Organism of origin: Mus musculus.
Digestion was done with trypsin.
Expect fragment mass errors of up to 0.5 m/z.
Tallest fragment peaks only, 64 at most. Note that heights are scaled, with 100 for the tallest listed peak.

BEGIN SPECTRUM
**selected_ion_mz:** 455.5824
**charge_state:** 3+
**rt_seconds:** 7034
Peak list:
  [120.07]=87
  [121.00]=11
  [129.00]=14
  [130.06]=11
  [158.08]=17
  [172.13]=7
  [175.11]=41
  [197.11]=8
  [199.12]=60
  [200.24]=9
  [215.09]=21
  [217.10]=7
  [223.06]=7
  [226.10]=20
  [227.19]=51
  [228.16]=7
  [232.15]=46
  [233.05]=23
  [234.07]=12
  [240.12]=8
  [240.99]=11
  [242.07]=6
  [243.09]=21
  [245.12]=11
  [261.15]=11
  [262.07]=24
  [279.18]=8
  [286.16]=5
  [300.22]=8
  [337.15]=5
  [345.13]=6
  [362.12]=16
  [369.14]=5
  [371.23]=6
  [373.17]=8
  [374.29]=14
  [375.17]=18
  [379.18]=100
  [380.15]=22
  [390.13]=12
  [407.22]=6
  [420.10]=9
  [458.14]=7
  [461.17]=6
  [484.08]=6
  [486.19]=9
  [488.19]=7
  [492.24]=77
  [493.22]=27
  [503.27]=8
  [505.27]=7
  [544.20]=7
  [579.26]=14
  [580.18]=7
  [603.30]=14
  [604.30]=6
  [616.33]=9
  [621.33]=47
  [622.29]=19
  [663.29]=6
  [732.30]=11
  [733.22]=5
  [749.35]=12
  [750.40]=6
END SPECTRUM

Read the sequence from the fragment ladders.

For precursor m/z 455.5824 and charge 3+: neutral mass 1363.725 Da.

y series (read from the C-terminus; start 19.018, water plus a proton):
y1 175.11: +156.09 = R
y2 232.15: +57.04 = G
y3 379.18: +147.03 = F
y4 492.24: +113.06 = L/I
y5 621.33: +129.09 = E
y6 749.35: +128.02 = K/Q
Last y ion to whole peptide (MH+): 615.38 = a gap, left open

b series, read from the N-terminus, starting from a proton (1.007):
b2 227.19: +226.18 = possibly E + P, or L/I + L/I
b3 374.29: +147.10 = F
b4 488.19: +113.90 = N
b5 616.33: +128.14 = K/Q

These steps get as far as [226.18 Da]FN(K/Q)(K/Q)ELFGR, leaving the gaps open. I and L are not distinguished.

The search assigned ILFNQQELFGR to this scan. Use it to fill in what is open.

226.18: IL, 226.168 by calculation
Whole peptide: calculated 1363.725 Da, measured 1363.725.

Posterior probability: 99%
Assignments: 120.07 (F immonium); 158.08 (y1-17); 175.11 (y1); 199.12 (a2); 215.09 (y2-17); 227.19 (b2); 232.15 (y2); 374.29 (b3); 375.17 (y6^2+); 379.18 (y3); 380.15 (y3 13C); 488.19 (b4); 492.24 (y4); 493.22 (y4 13C); 603.30 (y5-18); 616.33 (b5); 621.33 (y5); 622.29 (y5 13C); 749.35 (y6); 750.40 (y6 13C)